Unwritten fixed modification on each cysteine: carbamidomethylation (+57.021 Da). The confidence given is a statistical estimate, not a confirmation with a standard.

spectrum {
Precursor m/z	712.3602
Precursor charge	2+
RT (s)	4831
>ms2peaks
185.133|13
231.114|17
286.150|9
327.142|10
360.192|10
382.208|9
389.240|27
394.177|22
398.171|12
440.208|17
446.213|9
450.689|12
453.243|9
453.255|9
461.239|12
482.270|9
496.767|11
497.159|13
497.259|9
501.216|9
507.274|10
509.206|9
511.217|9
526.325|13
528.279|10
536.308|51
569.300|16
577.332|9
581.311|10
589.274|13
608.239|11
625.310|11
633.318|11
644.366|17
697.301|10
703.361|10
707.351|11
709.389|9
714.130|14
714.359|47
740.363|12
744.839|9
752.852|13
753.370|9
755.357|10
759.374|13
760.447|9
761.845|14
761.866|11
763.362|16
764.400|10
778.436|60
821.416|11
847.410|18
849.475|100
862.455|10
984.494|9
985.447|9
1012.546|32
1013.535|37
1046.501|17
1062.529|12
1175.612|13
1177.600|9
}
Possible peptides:
1) FTYYALEFLEK	99%
Chemical formula: C71H98N12O19
Intensity explained: 36%
Bonds covered: 7 of 10
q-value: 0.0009
Measured neutral mass: 1422.706 Da
Residues whose order the peaks leave open: F1-T2, L9-K11
Annotated peaks:
| m/z | ion |
|---|---|
| 849.475 | y7 |
| 778.436 | y6 |
| 536.308 | y4 |
| 1012.546 | y8 |
| 389.240 | y3 |
| 394.177 | b3-H2O |
| 231.114 | b2-H2O |
| 1175.612 | y9 |
| 759.374 | b6 |
| 398.171 | internal YYA |
| 461.239 | internal ALEF |
| 703.361 | parent-H2O++ |

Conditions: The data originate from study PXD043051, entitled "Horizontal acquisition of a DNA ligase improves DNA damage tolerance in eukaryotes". Species of origin: Adineta vaga. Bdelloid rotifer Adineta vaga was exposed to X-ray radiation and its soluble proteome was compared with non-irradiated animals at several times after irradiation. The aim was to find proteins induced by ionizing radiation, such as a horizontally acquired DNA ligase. Sample conditions: material: whole animal soluble protein extract. Enzyme: trypsin. The spectra were recorded on timsTOF Pro.